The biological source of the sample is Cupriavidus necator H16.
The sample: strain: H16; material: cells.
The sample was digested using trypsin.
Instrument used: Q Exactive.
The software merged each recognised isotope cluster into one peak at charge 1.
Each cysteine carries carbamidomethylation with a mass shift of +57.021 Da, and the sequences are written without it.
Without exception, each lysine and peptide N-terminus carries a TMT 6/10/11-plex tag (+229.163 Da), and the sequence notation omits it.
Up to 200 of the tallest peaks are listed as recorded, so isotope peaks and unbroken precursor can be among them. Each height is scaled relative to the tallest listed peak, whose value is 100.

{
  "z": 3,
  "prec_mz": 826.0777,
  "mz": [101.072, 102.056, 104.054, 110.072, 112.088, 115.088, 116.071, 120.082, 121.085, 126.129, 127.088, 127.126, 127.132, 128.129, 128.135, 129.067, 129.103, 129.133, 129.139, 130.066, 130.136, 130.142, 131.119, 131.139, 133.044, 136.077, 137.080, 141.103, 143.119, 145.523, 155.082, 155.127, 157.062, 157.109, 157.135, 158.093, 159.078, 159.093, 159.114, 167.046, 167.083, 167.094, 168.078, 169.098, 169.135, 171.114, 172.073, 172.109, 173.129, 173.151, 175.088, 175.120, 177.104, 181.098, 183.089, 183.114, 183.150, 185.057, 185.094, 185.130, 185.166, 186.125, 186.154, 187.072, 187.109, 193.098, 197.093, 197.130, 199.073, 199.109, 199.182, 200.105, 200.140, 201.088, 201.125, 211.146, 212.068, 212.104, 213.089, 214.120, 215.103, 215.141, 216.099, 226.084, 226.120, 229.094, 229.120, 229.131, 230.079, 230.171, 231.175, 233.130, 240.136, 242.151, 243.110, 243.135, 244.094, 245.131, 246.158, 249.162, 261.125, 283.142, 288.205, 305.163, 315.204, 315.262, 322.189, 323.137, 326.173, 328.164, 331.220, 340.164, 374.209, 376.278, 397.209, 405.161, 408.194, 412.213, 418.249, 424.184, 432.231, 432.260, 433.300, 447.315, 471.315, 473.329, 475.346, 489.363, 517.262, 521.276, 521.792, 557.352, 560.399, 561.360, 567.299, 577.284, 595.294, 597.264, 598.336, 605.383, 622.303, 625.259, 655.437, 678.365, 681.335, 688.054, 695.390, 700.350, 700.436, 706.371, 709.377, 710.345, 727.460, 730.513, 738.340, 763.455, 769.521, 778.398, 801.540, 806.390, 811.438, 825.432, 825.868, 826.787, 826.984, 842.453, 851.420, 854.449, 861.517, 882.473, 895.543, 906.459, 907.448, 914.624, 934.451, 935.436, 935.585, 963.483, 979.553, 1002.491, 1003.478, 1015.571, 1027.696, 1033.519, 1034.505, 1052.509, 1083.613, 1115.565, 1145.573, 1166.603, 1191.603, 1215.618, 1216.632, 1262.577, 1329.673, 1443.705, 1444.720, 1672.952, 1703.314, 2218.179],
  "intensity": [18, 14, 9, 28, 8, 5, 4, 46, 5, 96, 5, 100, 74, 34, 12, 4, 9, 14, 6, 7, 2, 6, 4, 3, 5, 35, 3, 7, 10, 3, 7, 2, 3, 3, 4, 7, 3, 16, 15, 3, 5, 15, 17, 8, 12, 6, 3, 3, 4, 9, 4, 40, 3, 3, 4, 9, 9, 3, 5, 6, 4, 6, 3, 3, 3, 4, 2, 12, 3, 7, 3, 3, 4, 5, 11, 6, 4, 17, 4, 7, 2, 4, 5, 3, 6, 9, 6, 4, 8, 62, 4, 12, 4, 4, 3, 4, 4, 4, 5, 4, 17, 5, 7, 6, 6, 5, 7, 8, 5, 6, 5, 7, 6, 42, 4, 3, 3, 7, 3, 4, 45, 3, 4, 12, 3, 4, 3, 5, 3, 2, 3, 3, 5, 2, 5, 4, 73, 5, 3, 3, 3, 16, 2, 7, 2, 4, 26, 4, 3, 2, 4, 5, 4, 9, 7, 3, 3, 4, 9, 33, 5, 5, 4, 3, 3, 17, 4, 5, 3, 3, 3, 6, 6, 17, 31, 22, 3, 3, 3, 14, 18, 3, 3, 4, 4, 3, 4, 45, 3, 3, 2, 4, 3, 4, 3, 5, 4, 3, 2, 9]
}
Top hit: SDYPNQVN[+0.9840]NVLCFPYIFR
Probability correct: 0.55
Alternative assignments: SDYPNQVNN[+0.9840]VLCFPYIFR 0.40
Organism: Cupriavidus necator
Neutral mass: 2475.211 Da
Labelled peaks, taking the likeliest candidate: 175.120 is y1 | 322.189 is y2 | 598.336 is y4 | 695.390 is y5 | 842.453 is y6 | 1002.491 is y7 | 1115.565 is y8 | 1443.705 is y11 | 432.231 is b2 | 595.294 is b3 | 806.390 is b5 | 934.451 is b6 | 1033.519 is b7 | 1262.577 is b9 | 157.109 is y1-H2O | 158.093 is y1-NH3 | 305.163 is y2-NH3 | 418.249 is y3-NH3 | 678.365 is y5-NH3 | 577.284 is b3-H2O | 567.299 is a3 | 778.398 is a5 | 906.459 is a6 | 340.164 is int(PNQ) | 374.209 is int(PYI) | 405.161 is int(CFP) | 408.194 is int(FPY) | 521.276 is int(FPYI) | 101.072 is imm(Q) | 112.088 is imm(R-NH3) | 120.082 is imm(F) | 133.044 is imm(C(cam)) | 136.077 is imm(Y) | 230.171 is tag ion | 126.129 is reporter | 127.126 is reporter | 127.132 is reporter | 128.129 is reporter | 128.135 is reporter | 129.133 is reporter | 129.139 is reporter | 130.136 is reporter | 130.142 is reporter | 131.139 is reporter | 121.085 is imm(F) isotope | 137.080 is imm(Y) isotope | 231.175 is tag ion isotope | 1444.720 is y11 isotope